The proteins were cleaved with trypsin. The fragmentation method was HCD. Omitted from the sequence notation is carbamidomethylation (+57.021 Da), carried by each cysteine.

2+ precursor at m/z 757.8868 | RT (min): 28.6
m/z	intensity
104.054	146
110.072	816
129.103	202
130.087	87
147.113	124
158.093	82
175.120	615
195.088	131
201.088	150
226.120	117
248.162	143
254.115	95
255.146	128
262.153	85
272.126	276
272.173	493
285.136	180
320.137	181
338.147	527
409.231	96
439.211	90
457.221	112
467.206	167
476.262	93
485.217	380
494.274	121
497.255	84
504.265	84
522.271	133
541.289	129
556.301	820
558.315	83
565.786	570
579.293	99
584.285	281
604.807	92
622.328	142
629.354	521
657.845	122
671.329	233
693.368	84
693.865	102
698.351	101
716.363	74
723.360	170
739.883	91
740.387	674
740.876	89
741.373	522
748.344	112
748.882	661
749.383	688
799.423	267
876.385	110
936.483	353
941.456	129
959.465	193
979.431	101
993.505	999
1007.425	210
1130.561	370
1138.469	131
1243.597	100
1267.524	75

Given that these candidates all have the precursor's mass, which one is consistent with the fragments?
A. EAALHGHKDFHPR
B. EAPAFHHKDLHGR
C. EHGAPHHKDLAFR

The answer is EAALHGHKDFHPR, option A.

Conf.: 99%
Peak identities: 175.120 (y(1) +R), 272.173 (y(2) +P), 409.231 (y(3) +H), 556.301 (y(4) +F), 671.329 (y(5) +D), 799.423 (y(6) +K), 936.483 (y(7) +H), 993.505 (y(8) +G), 497.255 (y(8)++), 1130.561 (y(9) +H), 565.786 (y(9)++), 622.328 (y(10)++ +L), 657.845 (y(11)++ +A), 693.368 (y(12)++ +A), 201.088 (b(2) +EA), 272.126 (b(3) +A), 522.271 (b(5) +LH), 579.293 (b(6) +G), 959.465 (b(9) +HKD), 1243.597 (b(11) +FH), 158.093 (y(1)-NH3), 255.146 (y(2)-NH3), 254.115 (b(3)-H2O), 941.456 (b(9)-H2O), 494.274 (a(5)), 748.882 (precursor-H2O++), 749.383 (precursor-NH3++), 195.088 (int HG), 285.136 (int FH), 110.072 (H immonium), 693.865 (y(12)++ iso1)